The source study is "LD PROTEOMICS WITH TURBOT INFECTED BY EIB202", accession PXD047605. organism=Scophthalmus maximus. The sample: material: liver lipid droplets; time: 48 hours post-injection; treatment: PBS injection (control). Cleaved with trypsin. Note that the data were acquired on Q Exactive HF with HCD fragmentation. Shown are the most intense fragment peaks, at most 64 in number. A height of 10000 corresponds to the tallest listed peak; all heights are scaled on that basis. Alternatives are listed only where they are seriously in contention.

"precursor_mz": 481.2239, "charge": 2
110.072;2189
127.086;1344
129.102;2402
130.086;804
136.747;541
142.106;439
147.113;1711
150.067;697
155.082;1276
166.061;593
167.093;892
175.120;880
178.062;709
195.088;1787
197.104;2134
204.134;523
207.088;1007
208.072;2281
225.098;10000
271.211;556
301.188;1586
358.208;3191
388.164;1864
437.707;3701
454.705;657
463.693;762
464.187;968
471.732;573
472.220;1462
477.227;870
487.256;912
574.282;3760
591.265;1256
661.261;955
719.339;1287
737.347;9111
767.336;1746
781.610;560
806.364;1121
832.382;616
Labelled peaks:
m/z 147.113: y1 +K
m/z 204.134: y2 +G
m/z 301.188: y3 +P
m/z 358.208: y4 +G
m/z 487.256: y5 +E
m/z 574.282: y6 +S
m/z 737.347: y7 +Y
m/z 437.707: y8(2+) +H
m/z 225.098: b2 +SH
m/z 388.164: b3 +Y
m/z 661.261: b6 +SEG
m/z 129.102: y1-H2O
m/z 130.086: y1-NH3
m/z 719.339: y7-H2O
m/z 207.088: b2-H2O
m/z 197.104: a2
m/z 472.220: precursor-H2O(2+)
m/z 127.086: internal-GP-CO
m/z 155.082: internal-GP
m/z 110.072: immonium H
Possible identities:
1) SHYSEGPGK (99%)
Modifications: none; Theoretical neutral mass: 960.4301 Da; Matched intensity: 73%; Bond coverage: 8 of 8; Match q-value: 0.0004; Protein: Cytochrome c oxidase subunit 7C, mitochondrial (COX7C, A0A2U9BTR3); Observed mass: 960.433 Da; Order taken from the database: none